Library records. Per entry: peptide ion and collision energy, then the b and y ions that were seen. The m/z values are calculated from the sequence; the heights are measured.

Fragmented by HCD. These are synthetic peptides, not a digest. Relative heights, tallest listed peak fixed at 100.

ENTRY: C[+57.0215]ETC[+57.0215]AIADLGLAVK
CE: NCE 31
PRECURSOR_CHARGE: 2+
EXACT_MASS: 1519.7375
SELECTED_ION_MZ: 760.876
* 147.113/23.0 [y1+]
* 246.181/15.0 [y2+]
* 290.081/92.0 [b2+]
* 317.218/24.0 [y3+]
* 391.128/56.0 [b3+]
* 430.302/9.0 [y4+]
* 487.324/29.0 [y5+]
* 600.408/42.0 [y6+]
* 622.196/16.0 [b5+]
* 715.435/32.0 [y7+]
* 735.280/5.0 [b6+]
* 786.472/100.0 [y8+]
* 899.556/73.0 [y9+]
* 970.593/63.0 [y10+]
* 1130.624/47.0 [y11+]
* 1231.672/92.0 [y12+]

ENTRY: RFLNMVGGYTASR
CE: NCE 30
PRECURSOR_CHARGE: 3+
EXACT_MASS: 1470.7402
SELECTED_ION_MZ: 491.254
* 175.119/8.0 [y1+]
* 262.151/4.0 [y2+]
* 266.156/2.0 [b4++]
* 299.153/2.0 [y5++]
* 304.177/2.0 [b2+]
* 333.188/10.0 [y3+]
* 417.261/3.0 [b3+]
* 434.236/22.0 [y4+]
* 531.304/60.0 [b4+]
* 597.299/7.0 [y5+]
* 654.321/11.0 [y6+]
* 662.344/70.0 [b5+]
* 711.342/100.0 [y7+]
* 761.413/6.0 [b6+]
* 810.410/6.0 [y8+]
* 818.434/3.0 [b7+]
* 875.456/5.0 [b8+]

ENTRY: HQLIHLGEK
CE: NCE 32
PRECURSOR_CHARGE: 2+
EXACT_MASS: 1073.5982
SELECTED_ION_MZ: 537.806
* 147.113/40.0 [y1+]
* 266.125/78.0 [b2+]
* 276.155/11.0 [y2+]
* 315.180/32.0 [b5++]
* 333.177/45.0 [y3+]
* 371.722/6.0 [b6++]
* 379.209/21.0 [b3+]
* 400.232/19.0 [b7++]
* 446.261/48.0 [y4+]
* 464.754/30.0 [b8++]
* 469.277/8.0 [y8++]
* 492.293/38.0 [b4+]
* 583.320/49.0 [y5+]
* 629.352/28.0 [b5+]
* 696.404/33.0 [y6+]
* 742.436/14.0 [b6+]
* 799.457/6.0 [b7+]
* 809.488/100.0 [y7+]
* 928.500/11.0 [b8+]
* 937.547/58.0 [y8+]

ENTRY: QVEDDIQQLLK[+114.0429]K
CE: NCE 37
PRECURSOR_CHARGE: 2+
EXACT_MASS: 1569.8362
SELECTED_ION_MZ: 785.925
* 147.113/15.0 [y1+]
* 228.134/17.0 [b2+]
* 357.177/9.0 [b3+]
* 389.251/100.0 [y2+]
* 472.204/8.0 [b4+]
* 502.335/40.0 [y3+]
* 587.231/6.0 [b5+]
* 615.419/24.0 [y4+]
* 743.477/10.0 [y5+]
* 871.536/11.0 [y6+]
* 984.620/13.0 [y7+]
* 1214.674/7.0 [y9+]
* 1343.717/15.0 [y10+]

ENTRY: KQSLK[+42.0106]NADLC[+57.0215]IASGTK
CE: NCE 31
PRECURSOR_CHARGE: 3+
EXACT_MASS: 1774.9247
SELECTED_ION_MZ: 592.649
* 147.113/10.0 [y1+]
* 248.160/6.0 [y2+]
* 257.161/5.0 [b2+]
* 288.671/2.0 [y6++]
* 305.182/14.0 [y3+]
* 314.195/8.0 [b5++]
* 344.193/4.0 [b3+]
* 368.687/9.0 [y7++]
* 371.216/11.0 [b6++]
* 392.214/36.0 [y4+]
* 406.735/19.0 [b7++]
* 425.229/5.0 [y8++]
* 457.277/16.0 [b4+]
* 463.251/75.0 [y5+]
* 464.248/15.0 [b8++]
* 520.790/3.0 [b9++]
* 576.335/69.0 [y6+]
* 600.806/2.0 [b10++]
* 627.382/30.0 [b5+]
* 736.366/100.0 [y7+]
* 741.425/22.0 [b6+]
* 812.462/7.0 [b7+]
* 849.450/40.0 [y8+]
* 927.489/54.0 [b8+]
* 964.477/43.0 [y9+]
* 1035.514/10.0 [y10+]
* 1040.573/13.0 [b9+]
* 1149.557/7.0 [y11+]
* 1200.604/4.0 [b10+]

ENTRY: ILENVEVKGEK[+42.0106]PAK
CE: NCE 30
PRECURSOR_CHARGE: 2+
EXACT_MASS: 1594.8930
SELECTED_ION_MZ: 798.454
* 147.113/15.0 [y1+]
* 218.150/7.0 [y2+]
* 227.175/48.0 [b2+]
* 315.203/78.0 [y3+]
* 356.218/15.0 [b3+]
* 449.771/1.0 [y8++]
* 470.261/19.0 [b4+]
* 514.293/2.0 [y9++]
* 563.827/6.0 [y10++]
* 569.329/17.0 [b5+]
* 614.351/6.0 [y5+]
* 620.848/31.0 [y11++]
* 641.356/2.0 [b11++]
* 671.372/62.0 [y6+]
* 685.370/56.0 [y12++]
* 698.372/14.0 [b6+]
* 741.912/30.0 [y13++]
* 797.440/9.0 [b7+]
* 799.467/100.0 [y7+]
* 898.536/38.0 [y8+]
* 925.535/2.0 [b8+]
* 1027.578/67.0 [y9+]
* 1111.599/8.0 [b10+]
* 1126.647/20.0 [y10+]
* 1240.690/20.0 [y11+]
* 1281.705/14.0 [b11+]
* 1369.732/20.0 [y12+]
* 1482.816/1.0 [y13+]

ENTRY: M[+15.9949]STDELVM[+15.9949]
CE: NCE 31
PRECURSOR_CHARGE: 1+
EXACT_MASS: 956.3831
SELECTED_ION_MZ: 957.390
* 166.053/62.0 [y1+]
* 235.075/64.0 [b2+]
* 265.122/63.0 [y2+]
* 451.149/61.0 [b4+]
* 580.192/100.0 [b5+]
* 693.276/55.0 [b6+]

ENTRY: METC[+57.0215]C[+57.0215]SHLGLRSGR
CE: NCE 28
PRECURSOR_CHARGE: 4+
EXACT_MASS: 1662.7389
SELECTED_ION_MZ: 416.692
* 175.119/14.5 [y1+]
* 261.090/13.3 [b2+]
* 323.193/14.5 [y6++]
* 379.735/19.3 [y7++]
* 381.533/4.8 [y10+++]
* 434.877/37.4 [y11+++]
* 448.265/24.1 [y8++]
* 468.559/57.8 [y12+++]
* 491.781/41.0 [y9++]
* 511.573/9.6 [y13+++]
* 571.796/100.0 [y10++]
* 651.811/38.5 [y11++]
* 702.335/3.6 [y12++]

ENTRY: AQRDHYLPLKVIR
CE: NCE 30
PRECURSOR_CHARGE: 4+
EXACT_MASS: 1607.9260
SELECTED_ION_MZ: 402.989
* 175.119/26.0 [y1+]
* 194.139/7.0 [y3++]
* 258.187/5.0 [y4++]
* 288.203/50.0 [y2+]
* 304.649/17.0 [b5++]
* 356.204/2.0 [b3+]
* 363.255/32.0 [y6++]
* 380.241/4.0 [y9+++]
* 386.180/59.0 [b6++]
* 387.271/100.0 [y3+]
* 419.797/6.0 [y7++]
* 441.251/2.0 [b11+++]
* 442.722/90.0 [b7++]
* 470.617/2.0 [y11+++]
* 471.231/7.0 [b4+]
* 491.249/20.0 [b8++]
* 513.304/4.0 [y12+++]
* 515.366/44.0 [y4+]
* 547.791/5.0 [b9++]
* 569.858/2.0 [y9++]
* 608.290/23.0 [b5+]
* 611.838/2.0 [b10++]
* 628.450/9.0 [y5+]
* 725.503/19.0 [y6+]
* 771.353/9.0 [b6+]
* 838.587/2.0 [y7+]
* 884.437/24.0 [b7+]
* 1094.574/1.0 [b9+]